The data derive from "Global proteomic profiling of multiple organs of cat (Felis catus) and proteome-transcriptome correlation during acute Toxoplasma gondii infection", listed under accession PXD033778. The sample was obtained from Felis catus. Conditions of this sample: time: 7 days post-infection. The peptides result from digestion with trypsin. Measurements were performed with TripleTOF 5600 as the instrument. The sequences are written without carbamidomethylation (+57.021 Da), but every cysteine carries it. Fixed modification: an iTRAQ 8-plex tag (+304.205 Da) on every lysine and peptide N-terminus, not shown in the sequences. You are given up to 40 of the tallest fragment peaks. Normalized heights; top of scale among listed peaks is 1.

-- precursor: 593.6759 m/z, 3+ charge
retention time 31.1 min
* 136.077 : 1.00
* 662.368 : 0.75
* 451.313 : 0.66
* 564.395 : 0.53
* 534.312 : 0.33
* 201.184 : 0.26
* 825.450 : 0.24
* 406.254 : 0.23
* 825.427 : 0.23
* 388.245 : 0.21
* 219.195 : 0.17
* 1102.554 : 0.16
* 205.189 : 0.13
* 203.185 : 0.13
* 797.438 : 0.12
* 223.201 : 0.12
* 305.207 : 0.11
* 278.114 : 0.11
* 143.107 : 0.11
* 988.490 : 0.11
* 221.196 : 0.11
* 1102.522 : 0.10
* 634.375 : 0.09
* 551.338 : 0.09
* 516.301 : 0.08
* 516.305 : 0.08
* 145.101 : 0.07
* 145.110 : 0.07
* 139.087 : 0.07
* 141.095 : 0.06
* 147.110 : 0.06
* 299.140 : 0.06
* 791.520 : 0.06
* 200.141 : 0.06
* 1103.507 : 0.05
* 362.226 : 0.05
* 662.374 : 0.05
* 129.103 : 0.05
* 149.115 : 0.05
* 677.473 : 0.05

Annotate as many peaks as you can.
136.077 is imm Y | 451.313 is y1 | 564.395 is y2 | 534.312 is b2 | 406.254 is b1 | 825.427 is b4 | 797.438 is a4 | 305.207 is cleaved tag | 988.490 is b5 | 1102.522 is b6 | 634.375 is a3 | 516.305 is b2-H2O | 791.520 is y4 | 662.374 is b3 | 677.473 is y3

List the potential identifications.
TQQYYNILK, 99%

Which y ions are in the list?
y1, y2, y3 and y4.

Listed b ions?
b1, b2, b3, b4, b5 and b6.

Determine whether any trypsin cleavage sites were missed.
None present.

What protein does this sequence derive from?
Medium-chain acyl-CoA ligase ACSF2, mitochondrial (ACSF2, A0ABI8ADC0), residues 155 to 163.